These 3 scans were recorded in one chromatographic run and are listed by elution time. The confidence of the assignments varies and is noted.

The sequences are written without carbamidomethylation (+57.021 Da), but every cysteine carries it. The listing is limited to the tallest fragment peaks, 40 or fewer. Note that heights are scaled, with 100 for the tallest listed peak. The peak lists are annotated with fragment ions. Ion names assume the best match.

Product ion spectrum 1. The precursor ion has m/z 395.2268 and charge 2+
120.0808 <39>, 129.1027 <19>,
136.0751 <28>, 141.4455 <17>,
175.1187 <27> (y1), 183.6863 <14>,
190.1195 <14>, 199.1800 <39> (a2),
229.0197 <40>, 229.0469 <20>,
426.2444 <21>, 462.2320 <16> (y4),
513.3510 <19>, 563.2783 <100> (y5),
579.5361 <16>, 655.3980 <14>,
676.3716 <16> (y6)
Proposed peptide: ILTTEGR [0.90]

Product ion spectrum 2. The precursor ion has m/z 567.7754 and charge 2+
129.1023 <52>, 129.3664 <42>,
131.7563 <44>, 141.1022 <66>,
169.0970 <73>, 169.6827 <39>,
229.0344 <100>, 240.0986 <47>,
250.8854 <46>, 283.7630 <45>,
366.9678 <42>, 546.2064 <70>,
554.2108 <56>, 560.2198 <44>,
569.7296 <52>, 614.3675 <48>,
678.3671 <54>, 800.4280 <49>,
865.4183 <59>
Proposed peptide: none found

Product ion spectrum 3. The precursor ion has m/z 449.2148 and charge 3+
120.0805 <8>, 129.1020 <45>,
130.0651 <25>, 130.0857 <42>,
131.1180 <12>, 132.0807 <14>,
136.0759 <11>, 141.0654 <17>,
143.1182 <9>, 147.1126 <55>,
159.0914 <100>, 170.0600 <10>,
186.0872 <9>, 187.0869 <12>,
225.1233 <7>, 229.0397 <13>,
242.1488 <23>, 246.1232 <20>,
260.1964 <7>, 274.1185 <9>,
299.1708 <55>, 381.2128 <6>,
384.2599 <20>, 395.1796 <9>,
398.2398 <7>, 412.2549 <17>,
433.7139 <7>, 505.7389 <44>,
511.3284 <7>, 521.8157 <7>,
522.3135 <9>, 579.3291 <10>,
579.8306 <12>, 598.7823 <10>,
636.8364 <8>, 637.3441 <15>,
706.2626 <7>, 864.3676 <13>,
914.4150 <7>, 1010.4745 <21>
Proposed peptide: not identified

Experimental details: The sample was sourced from Homo sapiens. The protease here was trypsin. Note that the data were acquired on Orbitrap Eclipse with HCD fragmentation.